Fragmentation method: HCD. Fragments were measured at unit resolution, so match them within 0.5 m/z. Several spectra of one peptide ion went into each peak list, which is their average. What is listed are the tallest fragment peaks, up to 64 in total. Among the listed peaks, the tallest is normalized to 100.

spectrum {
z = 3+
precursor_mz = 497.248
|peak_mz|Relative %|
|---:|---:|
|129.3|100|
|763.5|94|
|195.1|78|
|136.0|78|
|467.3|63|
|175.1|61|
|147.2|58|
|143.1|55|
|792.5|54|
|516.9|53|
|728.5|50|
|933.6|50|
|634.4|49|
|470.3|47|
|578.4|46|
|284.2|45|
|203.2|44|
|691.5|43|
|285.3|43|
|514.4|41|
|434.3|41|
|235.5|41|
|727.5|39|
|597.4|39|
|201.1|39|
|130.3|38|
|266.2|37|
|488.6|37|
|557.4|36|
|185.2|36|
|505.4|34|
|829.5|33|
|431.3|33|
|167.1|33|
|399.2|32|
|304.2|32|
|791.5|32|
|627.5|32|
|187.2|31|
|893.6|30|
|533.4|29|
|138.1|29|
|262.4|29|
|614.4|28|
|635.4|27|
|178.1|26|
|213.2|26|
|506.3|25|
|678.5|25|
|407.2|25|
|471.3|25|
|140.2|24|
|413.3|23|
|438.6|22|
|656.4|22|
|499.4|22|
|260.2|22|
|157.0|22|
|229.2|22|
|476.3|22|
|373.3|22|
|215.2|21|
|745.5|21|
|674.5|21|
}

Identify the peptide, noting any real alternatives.
GHM(ox)GVVTTIM(ox)FHK
Confidence in the match: very high
Alternative assignments: none found

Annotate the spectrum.
147.2 -> y1, 284.2 -> y2, 431.3 -> y3, 578.4 -> y4, 691.5 -> y5, 792.5 -> y6, 893.6 -> y7, 195.1 -> b2, 399.2 -> b4, 597.4 -> b6, 266.2 -> y2-H2O, 413.3 -> y3-H2O, 674.5 -> y5-NH3, 167.1 -> a2

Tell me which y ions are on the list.
y1, y2, y3, y4, y5, y6 and y7.

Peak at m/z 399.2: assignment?
m/z: 399.2 | Ion: b4 | Description: the first 4 residues (GHMG), charge 1+

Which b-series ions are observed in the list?
b2, b4 and b6.